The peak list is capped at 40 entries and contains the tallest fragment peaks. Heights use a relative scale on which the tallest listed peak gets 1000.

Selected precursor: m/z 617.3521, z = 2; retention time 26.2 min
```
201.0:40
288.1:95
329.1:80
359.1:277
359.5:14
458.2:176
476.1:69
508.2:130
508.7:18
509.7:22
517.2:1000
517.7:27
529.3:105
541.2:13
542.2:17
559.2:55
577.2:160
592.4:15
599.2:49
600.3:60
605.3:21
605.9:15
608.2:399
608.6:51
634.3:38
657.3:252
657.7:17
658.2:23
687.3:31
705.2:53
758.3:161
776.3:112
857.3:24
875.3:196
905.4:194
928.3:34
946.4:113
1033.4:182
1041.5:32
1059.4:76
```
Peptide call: FKTVGITSAPGR - 55%; else something unlisted - 45%
Measured neutral mass: 1232.690 Da
Labelled peaks:
```
201.0:40 none
288.1:95 none
329.1:80 y3
359.1:277 b3-H2O
359.5:14 none
458.2:176 b4-H2O
476.1:69 b4
508.2:130 none
508.7:18 none
509.7:22 none
517.2:1000 none
517.7:27 none
529.3:105 none
541.2:13 none
542.2:17 none
559.2:55 none
577.2:160 none
592.4:15 none
599.2:49 none
600.3:60 none
605.3:21 none
605.9:15 none
608.2:399 precursor-H2O++
608.6:51 none
634.3:38 none
657.3:252 none
657.7:17 none
658.2:23 none
687.3:31 none
705.2:53 none
758.3:161 y8
776.3:112 none
857.3:24 y9
875.3:196 none
905.4:194 b9
928.3:34 none
946.4:113 none
1033.4:182 none
1041.5:32 b11-H2O
1059.4:76 b11
```

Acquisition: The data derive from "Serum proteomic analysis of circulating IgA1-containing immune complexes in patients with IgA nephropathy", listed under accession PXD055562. Species of origin: Homo sapiens. The enzyme used for digestion was trypsin. The instrument in this experiment was LTQ Orbitrap Velos; ions were fragmented by CID. Fragments were measured at unit resolution, so match them within 0.5 m/z.